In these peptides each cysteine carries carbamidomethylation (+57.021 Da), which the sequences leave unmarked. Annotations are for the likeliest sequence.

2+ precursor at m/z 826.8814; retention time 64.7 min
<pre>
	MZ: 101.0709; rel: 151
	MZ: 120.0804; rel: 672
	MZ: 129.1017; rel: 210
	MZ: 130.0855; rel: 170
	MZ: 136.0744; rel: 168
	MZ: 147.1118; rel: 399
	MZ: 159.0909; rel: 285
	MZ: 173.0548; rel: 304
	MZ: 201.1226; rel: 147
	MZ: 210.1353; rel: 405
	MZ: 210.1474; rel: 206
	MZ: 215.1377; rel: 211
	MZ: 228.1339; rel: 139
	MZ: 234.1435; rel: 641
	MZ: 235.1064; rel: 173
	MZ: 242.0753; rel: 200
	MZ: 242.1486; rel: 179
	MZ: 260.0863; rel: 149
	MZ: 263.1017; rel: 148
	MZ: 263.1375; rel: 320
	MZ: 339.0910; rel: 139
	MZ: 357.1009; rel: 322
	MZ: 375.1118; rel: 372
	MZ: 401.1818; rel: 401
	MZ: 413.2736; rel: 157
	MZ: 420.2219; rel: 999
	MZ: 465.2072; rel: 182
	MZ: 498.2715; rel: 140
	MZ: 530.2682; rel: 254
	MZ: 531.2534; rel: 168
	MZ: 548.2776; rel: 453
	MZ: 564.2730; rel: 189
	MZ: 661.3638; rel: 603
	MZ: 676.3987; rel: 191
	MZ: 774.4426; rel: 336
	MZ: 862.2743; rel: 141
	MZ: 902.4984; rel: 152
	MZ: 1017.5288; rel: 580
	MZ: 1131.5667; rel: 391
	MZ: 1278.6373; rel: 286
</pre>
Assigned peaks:
y1 147.1118
y2 234.1435
y3 420.2219
y4 548.2776
y5 661.3638
y6 774.4426
y7 902.4984
y8 1017.5288
y9 1131.5667
y10 1278.6373
b2 173.0548
b3 260.0863
b4 375.1118
y1-H2O 129.1017
y1-NH3 130.0855
y4-H2O 530.2682
y4-NH3 531.2534
b3-H2O 242.0753
b4-H2O 357.1009
b8-NH3 862.2743
int DF-CO 235.1064
int QL 242.1486
int DF 263.1017
imm. Q 101.0709
imm. F 120.0804
imm. W 159.0909
Peptide: DGSDFNDQLLQWSK (near certain)
Modifications: none
Formula: C72H105N19O26
Matched intensity: 74%
Cleavages seen: 12 of 13
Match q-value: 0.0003
Source protein: Cytochrome P450 4V2-like (LOC116295183, A0A6P8I1N5)
Position in protein: 62-75
Residues the ladder does not order: D1-G2

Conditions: Sample organism: Actinia fragacea. Sample details: extract: SDT buffer protein extract, trypsin digest. Digest: trypsin. The spectra were recorded on Q Exactive HF.